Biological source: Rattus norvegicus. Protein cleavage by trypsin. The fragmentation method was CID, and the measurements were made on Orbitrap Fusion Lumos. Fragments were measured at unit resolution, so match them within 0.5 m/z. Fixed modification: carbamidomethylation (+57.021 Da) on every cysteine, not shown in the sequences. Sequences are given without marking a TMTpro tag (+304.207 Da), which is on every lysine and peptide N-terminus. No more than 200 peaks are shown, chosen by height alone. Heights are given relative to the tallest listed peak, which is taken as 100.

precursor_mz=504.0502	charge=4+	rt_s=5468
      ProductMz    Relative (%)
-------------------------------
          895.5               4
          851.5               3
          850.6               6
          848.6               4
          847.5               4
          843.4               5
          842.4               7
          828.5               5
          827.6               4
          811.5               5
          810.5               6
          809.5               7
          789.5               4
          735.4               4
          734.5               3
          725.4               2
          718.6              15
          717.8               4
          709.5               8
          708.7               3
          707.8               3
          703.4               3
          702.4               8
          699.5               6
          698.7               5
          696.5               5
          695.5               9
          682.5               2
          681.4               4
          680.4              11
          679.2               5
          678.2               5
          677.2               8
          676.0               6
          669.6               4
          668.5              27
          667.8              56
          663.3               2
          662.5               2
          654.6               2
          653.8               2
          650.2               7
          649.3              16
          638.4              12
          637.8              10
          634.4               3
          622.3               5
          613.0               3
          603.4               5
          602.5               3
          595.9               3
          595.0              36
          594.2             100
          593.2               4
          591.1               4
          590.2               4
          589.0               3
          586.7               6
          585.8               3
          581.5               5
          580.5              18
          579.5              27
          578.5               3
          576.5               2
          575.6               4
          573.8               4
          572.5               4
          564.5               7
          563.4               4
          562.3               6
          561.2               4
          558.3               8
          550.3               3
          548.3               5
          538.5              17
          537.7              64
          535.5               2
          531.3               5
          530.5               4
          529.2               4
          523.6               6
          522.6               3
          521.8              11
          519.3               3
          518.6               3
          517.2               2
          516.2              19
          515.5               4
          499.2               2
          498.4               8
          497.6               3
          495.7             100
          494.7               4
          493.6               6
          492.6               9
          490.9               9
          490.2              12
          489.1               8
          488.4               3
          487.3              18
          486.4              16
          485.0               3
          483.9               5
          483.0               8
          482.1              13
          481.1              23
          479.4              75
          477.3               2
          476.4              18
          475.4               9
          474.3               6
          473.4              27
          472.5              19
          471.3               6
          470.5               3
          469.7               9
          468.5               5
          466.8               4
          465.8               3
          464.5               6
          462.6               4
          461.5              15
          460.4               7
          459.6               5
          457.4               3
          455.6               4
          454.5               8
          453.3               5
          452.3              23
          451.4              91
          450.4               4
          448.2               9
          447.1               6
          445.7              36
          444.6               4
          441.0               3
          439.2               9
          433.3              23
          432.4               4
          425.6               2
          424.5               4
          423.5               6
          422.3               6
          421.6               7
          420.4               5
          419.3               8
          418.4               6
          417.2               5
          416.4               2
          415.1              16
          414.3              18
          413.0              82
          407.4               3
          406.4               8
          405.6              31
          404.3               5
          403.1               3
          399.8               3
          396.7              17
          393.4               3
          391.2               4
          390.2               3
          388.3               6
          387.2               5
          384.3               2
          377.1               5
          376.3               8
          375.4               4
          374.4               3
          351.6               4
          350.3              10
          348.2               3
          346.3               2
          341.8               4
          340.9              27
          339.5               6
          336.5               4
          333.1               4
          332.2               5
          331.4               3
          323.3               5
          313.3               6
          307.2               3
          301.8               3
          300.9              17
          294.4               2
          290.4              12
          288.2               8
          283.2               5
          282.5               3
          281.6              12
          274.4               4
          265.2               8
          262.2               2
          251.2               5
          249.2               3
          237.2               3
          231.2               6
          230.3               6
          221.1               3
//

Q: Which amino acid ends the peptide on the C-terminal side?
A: Lysine, symbol K.

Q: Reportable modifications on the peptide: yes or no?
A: None.

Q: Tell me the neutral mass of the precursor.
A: Neutral mass: 2012.172 Da; formula: (m/z − 1.00728) × 4.

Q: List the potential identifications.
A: SHAVFNIIFTQK - firm, 99%

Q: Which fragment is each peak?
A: 451.4 y1 +K, 579.5 y2 +Q, 290.4 y2^2+, 680.4 y3 +T, 265.2 b2^2+ +SH, 300.9 b3^2+ +A, 350.3 b4^2+ +V, 481.1 b6^2+ +FN, 537.7 b7^2+ +I, 594.2 b8^2+ +I, 667.8 b9^2+ +F, 433.3 y1-18, 452.3 y1 13C